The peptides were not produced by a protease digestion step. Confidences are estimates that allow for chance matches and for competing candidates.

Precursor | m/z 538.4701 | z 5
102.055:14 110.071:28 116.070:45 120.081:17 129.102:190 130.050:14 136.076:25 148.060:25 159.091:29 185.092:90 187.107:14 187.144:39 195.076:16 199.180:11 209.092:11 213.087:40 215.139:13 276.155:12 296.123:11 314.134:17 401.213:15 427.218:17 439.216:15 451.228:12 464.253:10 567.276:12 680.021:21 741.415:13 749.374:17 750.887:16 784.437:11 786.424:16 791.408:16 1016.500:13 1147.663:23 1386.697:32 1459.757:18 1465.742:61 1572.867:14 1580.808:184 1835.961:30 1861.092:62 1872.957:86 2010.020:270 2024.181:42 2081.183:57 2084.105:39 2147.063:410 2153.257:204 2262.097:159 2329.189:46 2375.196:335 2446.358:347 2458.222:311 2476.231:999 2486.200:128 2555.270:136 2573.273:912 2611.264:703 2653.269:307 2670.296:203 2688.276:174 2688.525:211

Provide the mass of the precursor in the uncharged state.
M = (m/z − 1.00728) × 5 = 2687.314 Da.

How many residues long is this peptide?
A total of 21 residues.

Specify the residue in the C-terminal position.
It is glutamate (E).

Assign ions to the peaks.
148.06 -> y1 +E | 276.16 -> y2 +K | 439.22 -> y3 +Y | 567.28 -> y4 +Q | 1016.50 -> y8 | 786.42 -> y12^2 | 1872.96 -> y14 +WD | 2010.02 -> y15 +H | 2147.06 -> y16 +H | 2262.10 -> y17 +D | 2375.20 -> y18 +L | 2476.23 -> y19 +T | 2573.27 -> y20 +P | 213.09 -> b2 +DP | 314.13 -> b3 +T | 427.22 -> b4 +L | 130.05 -> y1-H2O | 2458.22 -> y19-H2O | 2555.27 -> y20-H2O | 195.08 -> b2-H2O | 296.12 -> b3-H2O | 185.09 -> a2 | 187.14 -> internal-TL-CO | 215.14 -> internal-TL | 102.06 -> imm. E | 110.07 -> imm. H | 136.08 -> imm. Y | 159.09 -> imm. W

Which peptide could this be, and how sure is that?
DPTLDHHWDLWKKTYGKQYKE - 99%

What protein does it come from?
Cathepsin S (CTSS, P25326), residues 21 to 41.